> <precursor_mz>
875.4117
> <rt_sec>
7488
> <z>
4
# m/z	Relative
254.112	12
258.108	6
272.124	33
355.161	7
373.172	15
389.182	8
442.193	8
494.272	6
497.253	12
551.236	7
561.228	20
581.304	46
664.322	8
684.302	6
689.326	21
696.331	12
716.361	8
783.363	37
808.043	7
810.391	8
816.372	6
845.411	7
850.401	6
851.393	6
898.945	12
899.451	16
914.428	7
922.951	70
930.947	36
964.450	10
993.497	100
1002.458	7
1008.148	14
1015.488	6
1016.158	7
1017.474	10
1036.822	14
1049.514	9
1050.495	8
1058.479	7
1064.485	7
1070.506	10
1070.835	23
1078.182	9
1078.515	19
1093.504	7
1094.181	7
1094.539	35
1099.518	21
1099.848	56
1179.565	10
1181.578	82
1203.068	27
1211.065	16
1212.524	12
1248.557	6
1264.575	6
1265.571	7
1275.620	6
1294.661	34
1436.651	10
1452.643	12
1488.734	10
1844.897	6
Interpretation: TTSTSNQM(ox)VKPYQGDPQMGHLSTPISDSAFTR - 75%; TTSTSNQMVKPYQGDPQM(ox)GHLSTPISDSAFTR - 10%
These differ only in where the modification sits.
Fragment ions (top candidate): 272.124 b(3)-H2O; 373.172 b(4)-H2O; 389.182 internal PYQ; 494.272 y(4); 497.253 y(9) 2+; 551.236 internal PQMGH; 561.228 internal PYQGD; 581.304 y(5); 664.322 internal PQMGHL; 696.331 y(6); 716.361 y(13) 2+; 783.363 y(7); 810.391 y(15) 2+; 922.951 y(17) 2+; 993.497 y(9); 1002.458 b(28) 3+; 1036.822 y(28) 3+; 1064.485 y(20)-NH3 2+; 1070.506 y(29) 3+; 1070.835 y(29) 3+ isotope; 1094.539 y(10); 1099.518 y(30) 3+; 1099.848 y(30) 3+ isotope; 1181.578 y(11); 1294.661 y(12); 1488.734 y(14); 1844.897 y(17)

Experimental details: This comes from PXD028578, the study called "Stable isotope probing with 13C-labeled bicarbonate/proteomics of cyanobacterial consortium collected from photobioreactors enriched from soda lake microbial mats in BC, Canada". Species: Phormidium sp. OSCR. Sample conditions: material: cell pellet; treatment: 13C-bicarbonate (2% 13C); setting: stirred photobioreactor, 16:8 h light:dark. The protease here was trypsin. For these measurements the instrument was Q Exactive and fragmentation was done by HCD.